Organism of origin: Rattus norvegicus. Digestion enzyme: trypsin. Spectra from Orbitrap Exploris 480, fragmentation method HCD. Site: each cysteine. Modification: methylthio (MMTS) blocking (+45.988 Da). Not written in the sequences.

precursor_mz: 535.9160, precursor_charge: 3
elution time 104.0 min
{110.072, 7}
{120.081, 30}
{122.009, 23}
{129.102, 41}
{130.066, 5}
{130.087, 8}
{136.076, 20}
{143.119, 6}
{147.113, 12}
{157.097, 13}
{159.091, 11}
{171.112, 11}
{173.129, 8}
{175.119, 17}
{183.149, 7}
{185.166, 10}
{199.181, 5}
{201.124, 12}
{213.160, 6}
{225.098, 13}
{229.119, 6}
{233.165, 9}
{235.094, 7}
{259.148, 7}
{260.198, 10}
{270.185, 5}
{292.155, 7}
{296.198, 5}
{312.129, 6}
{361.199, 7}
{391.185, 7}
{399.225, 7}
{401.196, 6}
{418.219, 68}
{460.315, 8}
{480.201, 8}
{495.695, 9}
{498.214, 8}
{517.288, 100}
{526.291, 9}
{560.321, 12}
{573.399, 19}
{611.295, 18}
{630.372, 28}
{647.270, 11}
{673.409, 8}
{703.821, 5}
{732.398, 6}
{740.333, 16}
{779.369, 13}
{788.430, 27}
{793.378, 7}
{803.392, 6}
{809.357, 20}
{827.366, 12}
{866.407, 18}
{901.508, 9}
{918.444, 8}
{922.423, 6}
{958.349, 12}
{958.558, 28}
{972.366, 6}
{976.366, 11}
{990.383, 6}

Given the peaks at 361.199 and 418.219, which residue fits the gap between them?
gap=57.020; residue=glycine (G); residue mass=57.021

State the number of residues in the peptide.
A total of 13 residues.

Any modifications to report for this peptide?
Nope.

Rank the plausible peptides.
SHSWLESCIVGWR
Assignment confidence: 0.99
Runners-up: nothing close

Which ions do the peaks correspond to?
110.072: imm. H, 129.102: VG-CO internal, 157.097: VG internal, 159.091: imm. W, 175.119: y(1), 185.166: IV-CO internal, 213.160: IV internal, 225.098: b(2), 259.148: y(4)^2, 312.129: b(3), 361.199: y(2), 401.196: y(3)-NH3, 418.219: y(3), 480.201: b(4)-H2O, 498.214: b(4), 517.288: y(4), 611.295: b(5), 630.372: y(5), 740.333: b(6), 779.369: y(6), 809.357: b(7)-H2O, 827.366: b(7), 866.407: y(7), 958.349: b(8)-H2O, 976.366: b(8)
Probably co-isolated: IPVDTYNNILTVLK (3+, m/z 534.98): 147.113: y(1), 260.198: y(2), 460.315: y(4), 526.291: b(5), 573.399: y(5), 803.392: b(7)